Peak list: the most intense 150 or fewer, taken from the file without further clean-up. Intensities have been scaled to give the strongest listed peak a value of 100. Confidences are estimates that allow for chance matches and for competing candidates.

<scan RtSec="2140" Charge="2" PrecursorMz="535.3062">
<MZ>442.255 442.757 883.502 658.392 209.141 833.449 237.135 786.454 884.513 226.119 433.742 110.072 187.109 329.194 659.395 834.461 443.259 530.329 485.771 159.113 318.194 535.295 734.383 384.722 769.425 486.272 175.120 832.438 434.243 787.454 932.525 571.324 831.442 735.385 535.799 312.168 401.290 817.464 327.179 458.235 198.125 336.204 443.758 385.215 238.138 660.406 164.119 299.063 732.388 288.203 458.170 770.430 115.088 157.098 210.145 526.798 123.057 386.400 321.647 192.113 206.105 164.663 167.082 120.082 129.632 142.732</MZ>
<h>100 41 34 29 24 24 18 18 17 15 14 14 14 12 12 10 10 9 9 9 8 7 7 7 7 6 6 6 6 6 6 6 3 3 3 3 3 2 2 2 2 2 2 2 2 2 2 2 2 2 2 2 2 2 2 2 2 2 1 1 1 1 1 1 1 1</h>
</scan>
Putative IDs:
* VSPQQELLR: 99%
Molecular formula: C46H80N14O15
Precursor error: +4.8 ppm
Cleavages seen: 8 of 8
Fragment assignments: a2 = 159.113; y1 = 175.120; b2 = 187.109; internal PQ-CO = 198.125; internal PQ = 226.119; y2 = 288.203; y6-H2O 2+ = 384.722; y6-NH3 2+ = 385.215; y3 = 401.290; y7-NH3 2+ = 433.742; y7-NH3 2+ M+1 = 434.243; y7 2+ = 442.255; y7 2+ M+1 = 442.757; y7 2+ M+2 = 443.259; y7 2+ M+3 = 443.758; y8 2+ = 485.771; y8 2+ M+1 = 486.272; prec-NH3 2+ = 526.798; y4 = 530.329; y5 = 658.392; y5 M+1 = 659.395; y6-NH3 = 769.425; y6-NH3 M+1 = 770.430; y6 = 786.454; y6 M+1 = 787.454; y7 = 883.502; y7 M+1 = 884.513

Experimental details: Sample: Homo sapiens. Precursor fragmentation: HCD.